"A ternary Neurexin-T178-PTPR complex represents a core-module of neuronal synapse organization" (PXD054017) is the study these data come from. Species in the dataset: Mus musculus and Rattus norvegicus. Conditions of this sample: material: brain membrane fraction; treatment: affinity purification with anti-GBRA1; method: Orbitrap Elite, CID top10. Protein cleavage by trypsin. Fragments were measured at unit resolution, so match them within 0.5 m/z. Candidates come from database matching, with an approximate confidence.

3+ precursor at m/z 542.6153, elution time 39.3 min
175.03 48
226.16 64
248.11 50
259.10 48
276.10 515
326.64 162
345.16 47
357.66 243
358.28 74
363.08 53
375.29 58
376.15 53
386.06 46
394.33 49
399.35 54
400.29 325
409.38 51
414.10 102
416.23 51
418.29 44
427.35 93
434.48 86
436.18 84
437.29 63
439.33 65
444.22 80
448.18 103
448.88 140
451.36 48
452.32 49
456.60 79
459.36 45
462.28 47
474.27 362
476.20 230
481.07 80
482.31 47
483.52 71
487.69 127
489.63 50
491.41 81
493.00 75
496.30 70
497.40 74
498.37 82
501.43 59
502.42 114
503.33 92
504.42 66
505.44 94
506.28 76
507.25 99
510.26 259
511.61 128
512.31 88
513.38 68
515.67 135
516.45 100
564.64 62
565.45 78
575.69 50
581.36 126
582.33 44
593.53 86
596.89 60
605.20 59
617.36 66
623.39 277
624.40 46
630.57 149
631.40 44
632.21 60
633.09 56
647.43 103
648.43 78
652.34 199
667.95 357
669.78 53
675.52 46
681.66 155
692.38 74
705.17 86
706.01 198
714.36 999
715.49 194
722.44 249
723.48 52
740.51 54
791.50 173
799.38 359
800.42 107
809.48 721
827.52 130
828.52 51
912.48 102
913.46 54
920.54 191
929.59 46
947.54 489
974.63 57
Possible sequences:
1. PGAAAAAAAM(ox)LPAQEAAK, 0.99
Molecular formula: C69H116N20O23S; Calculated monoisotopic mass: 1624.8243 Da; Precursor mass error: -0.1 ppm; Taxon: Mus musculus
Peaks accounted for:
418.29,y4
617.36,y6
714.36,y7
357.66,y7^2
827.52,y8
487.69,y9^2
226.16,b3
439.33,b6
510.26,b7
581.36,b8
652.34,b9
326.64,b9^2
799.38,b10
400.29,b10^2
912.48,b11
505.44,b12^2
705.17,b16^2
809.48,y8-H2O
582.33,b8 iso1
715.49,y7 iso1
800.42,b10 iso1
828.52,y8 iso1
913.46,b11 iso1